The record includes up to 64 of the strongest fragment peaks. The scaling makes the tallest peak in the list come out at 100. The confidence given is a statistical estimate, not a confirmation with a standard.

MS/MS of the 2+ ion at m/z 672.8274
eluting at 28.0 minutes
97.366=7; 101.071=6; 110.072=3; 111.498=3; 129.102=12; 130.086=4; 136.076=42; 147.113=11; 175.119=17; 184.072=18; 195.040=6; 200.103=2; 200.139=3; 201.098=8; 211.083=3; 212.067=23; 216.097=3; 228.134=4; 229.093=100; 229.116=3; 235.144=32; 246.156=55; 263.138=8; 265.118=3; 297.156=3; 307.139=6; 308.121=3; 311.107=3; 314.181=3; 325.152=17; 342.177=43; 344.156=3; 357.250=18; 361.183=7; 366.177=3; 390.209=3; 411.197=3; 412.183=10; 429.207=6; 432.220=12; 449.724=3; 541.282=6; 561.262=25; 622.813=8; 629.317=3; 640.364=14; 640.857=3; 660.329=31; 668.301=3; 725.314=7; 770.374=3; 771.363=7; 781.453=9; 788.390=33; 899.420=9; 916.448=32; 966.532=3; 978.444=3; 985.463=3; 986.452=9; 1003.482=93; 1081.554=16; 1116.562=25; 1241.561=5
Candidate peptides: {"NNLSQQVEADAR": "high"}
Mods: none; Formula: C53H89N19O22; Theoretical neutral mass: 1343.6430 Da; Mass error: -2.0 ppm; Matched intensity: 69%; Backbone bonds with an ion: 10 of 11; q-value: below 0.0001; Protein's organism: Paracoccus denitrificans
Labelled peaks:
97.366=7 "none"; 101.071=6 "Imm-Q"; 110.072=3 "none"; 111.498=3 "none"; 129.102=12 "none"; 130.086=4 "none"; 136.076=42 "none"; 147.113=11 "none"; 175.119=17 "y1"; 184.072=18 "none"; 195.040=6 "none"; 200.103=2 "none"; 200.139=3 "int(NL-CO)"; 201.098=8 "a2"; 211.083=3 "b2-H2O"; 212.067=23 "b2-NH3"; 216.097=3 "int(SQ)"; 228.134=4 "int(NL)"; 229.093=100 "b2"; 229.116=3 "int(VE)"; 235.144=32 "none"; 246.156=55 "y2"; 263.138=8 "none"; 265.118=3 "none"; 297.156=3 "none"; 307.139=6 "none"; 308.121=3 "none"; 311.107=3 "none"; 314.181=3 "a3"; 325.152=17 "b3-NH3"; 342.177=43 "b3"; 344.156=3 "y3-NH3"; 357.250=18 "none"; 361.183=7 "y3"; 366.177=3 "none"; 390.209=3 "none"; 411.197=3 "b4-H2O"; 412.183=10 "b4-NH3"; 429.207=6 "b4"; 432.220=12 "y4"; 449.724=3 "y8-H2O++"; 541.282=6 "none"; 561.262=25 "y5"; 622.813=8 "none"; 629.317=3 "none"; 640.364=14 "none"; 640.857=3 "none"; 660.329=31 "y6"; 668.301=3 "b6-NH3"; 725.314=7 "none"; 770.374=3 "y7-H2O"; 771.363=7 "y7-NH3"; 781.453=9 "none"; 788.390=33 "y7"; 899.420=9 "y8-NH3"; 916.448=32 "y8"; 966.532=3 "none"; 978.444=3 "none"; 985.463=3 "y9-H2O"; 986.452=9 "y9-NH3"; 1003.482=93 "y9"; 1081.554=16 "none"; 1116.562=25 "y10"; 1241.561=5 "none"

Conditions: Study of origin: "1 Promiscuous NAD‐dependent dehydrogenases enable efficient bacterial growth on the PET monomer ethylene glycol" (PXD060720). The sample under study is from Paracoccus denitrificans SD1. The study asks which enzymes let Paracoccus denitrificans grow on the PET monomer ethylene glycol. Label-free whole-cell proteomics compared cells grown on ethylene glycol with cells grown on glyoxylate, and also profiled laboratory-evolved strains grown on ethylene glycol. Cell pellets lysed in detergent with heat and sonication, reduced (TCEP), alkylated (iodoacetamide), SP3 cleanup and tryptic digest, C18 desalting; nanoLC C18 reversed-phase, Orbitrap, data-independent acquisition. Sample conditions: material: cells. Digestion protease: trypsin. Fragmentation: HCD; instrument: Orbitrap Exploris 480.